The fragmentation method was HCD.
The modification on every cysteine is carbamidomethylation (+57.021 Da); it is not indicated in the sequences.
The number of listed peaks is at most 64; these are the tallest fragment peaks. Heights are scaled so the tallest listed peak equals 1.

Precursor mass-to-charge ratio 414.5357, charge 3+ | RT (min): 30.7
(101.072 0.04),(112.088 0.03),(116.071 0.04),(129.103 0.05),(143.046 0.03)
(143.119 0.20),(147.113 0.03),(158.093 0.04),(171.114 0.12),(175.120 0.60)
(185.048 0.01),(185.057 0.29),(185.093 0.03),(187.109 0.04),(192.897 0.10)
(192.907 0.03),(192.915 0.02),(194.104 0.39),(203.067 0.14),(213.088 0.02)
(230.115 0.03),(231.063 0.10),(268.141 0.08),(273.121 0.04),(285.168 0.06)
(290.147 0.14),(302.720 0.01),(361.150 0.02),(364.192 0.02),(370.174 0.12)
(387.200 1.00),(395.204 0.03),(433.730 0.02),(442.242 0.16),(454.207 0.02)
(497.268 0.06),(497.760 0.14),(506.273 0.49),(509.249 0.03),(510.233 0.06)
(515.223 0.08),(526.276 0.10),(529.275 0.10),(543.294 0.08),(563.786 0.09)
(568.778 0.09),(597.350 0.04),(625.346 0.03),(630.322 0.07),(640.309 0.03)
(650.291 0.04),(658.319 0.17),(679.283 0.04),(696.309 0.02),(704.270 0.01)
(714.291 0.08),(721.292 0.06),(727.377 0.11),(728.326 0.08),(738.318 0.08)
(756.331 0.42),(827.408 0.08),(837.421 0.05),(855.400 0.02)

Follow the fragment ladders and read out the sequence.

The precursor at m/z 414.5357, charge 3+, has a neutral mass of 1240.585 Da.

y-ion ladder, read starting at the C-terminus, from H2O plus a proton (19.018):
y1 175.120: +156.102 = R
y2 290.147: +115.027 = D
y3 387.200: +97.053 = P
y 543.294: +156.094 = perhaps R, or G + V (order unknown)
y 630.322: +87.028 = S
y 727.377: +97.055 = P
From the last y ion to the whole peptide (MH+): 514.22 = a gap (residues unknown)

b series, reading in from the N-terminus, initial value a proton (1.007):
b2 231.063: +230.056 = perhaps D + D
b4 515.223: +284.160 = perhaps Q + R (order unknown)
b 756.331: +241.108 = a gap (residues unknown)
b 855.400: +99.069 = V
From the last b ion to the whole peptide (MH+ - H2O): 368.18 = a gap (residues unknown)

From b 756.331, y 543.294 and the neutral mass: 57.03 = G

That gives [gap 230.056][gap 284.160]PSGVPDR; these steps do not settle the rest.

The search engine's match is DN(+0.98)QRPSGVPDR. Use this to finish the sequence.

DN(+0.98) accounts for the 230.056 gap (calc. 230.054).
QR accounts for the 284.160 gap (calc. 284.160).
Calculated mass 1240.580 Da; observed 1240.585 Da.

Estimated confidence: 99%
What each peak is: 101.07 Imm-Q | 112.09 Imm-R-17 | 158.09 y1-17 | 175.12 y1 | 185.09 internal PS | 194.10 y3^2+ | 203.07 a2 | 213.09 internal PD | 231.06 b2 | 273.12 y2-17 | 285.17 internal QR | 290.15 y2 | 364.19 y7^2+ | 370.17 y3-17 | 387.20 y3 | 433.73 y8-17^2+ | 442.24 y8^2+ | 497.27 y9-18^2+ | 497.76 y9-17^2+ | 506.27 y9^2+ | 515.22 b4 | 543.29 y5 | 563.79 y10^2+ | 630.32 y6 | 727.38 y7 | 738.32 b7-18 | 756.33 b7 | 827.41 a8 | 855.40 b8